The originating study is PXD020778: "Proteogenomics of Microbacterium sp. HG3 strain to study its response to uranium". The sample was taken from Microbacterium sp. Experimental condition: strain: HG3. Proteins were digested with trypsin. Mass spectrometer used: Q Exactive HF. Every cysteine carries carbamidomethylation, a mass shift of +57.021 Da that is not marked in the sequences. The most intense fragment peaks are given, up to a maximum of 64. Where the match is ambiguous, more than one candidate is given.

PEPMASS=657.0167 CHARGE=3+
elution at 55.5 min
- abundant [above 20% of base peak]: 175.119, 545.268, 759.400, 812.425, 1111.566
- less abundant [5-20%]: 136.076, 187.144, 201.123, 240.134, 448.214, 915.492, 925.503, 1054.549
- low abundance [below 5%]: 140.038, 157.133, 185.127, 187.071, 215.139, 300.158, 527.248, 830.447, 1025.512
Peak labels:
y1 175.119
y4 448.214
y5 545.268
y7 759.400
y9 915.492
b7 812.425
b8 925.503
b9 1054.549
b10 1111.566
y5-18 527.248
int DA 187.071
int TL-28 187.144
int VT 201.123
int TL 215.139
int ADL 300.158
Hits: {"LLRQDADLEGVTLPASDR": "good"}
Modifications: none; Error: +0.3 ppm; Intensity explained: 89%; Order taken from the database: L1-D7, T12-L13, A15-D17